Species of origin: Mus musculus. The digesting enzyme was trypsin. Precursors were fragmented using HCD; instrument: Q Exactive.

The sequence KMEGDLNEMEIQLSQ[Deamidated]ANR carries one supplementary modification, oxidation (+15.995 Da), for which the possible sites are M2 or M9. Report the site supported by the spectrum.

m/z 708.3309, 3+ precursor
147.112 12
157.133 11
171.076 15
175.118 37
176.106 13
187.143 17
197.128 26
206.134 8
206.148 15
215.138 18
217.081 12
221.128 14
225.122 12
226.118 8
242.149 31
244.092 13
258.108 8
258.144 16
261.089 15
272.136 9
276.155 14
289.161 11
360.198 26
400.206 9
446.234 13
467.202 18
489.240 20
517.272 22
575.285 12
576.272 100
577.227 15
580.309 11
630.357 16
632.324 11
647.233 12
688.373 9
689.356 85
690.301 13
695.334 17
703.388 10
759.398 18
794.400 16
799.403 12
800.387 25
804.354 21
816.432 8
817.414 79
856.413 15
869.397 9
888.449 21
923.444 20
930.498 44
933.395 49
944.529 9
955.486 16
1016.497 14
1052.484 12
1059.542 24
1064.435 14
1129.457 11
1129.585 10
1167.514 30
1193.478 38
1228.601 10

The ion evidence from b8++ at 467.202, b7 at 804.354 and b8 at 933.395 matches a modified M2 and not a modification on M9. The answer is M2, corresponding to KM[Oxidation]EGDLNEMEIQLSQ[Deamidated]ANR.

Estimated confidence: 0.99
Fragment annotation: 175.118 = y1, 217.081 = int SQ[Deamidated], 242.149 = int IQ, 244.092 = int NE, 261.089 = int EM, 272.136 = y2-NH3, 289.161 = y2, 360.198 = y3, 400.206 = y7-H2O++, 467.202 = b8++, 489.240 = y4, 576.272 = y5, 577.227 = b5, 689.356 = y6, 799.403 = y7-H2O, 800.387 = y7-NH3, 804.354 = b7, 817.414 = y7, 869.397 = b8-CH4SO, 930.498 = y8, 933.395 = b8, 1059.542 = y9, 1064.435 = b9, 1193.478 = b10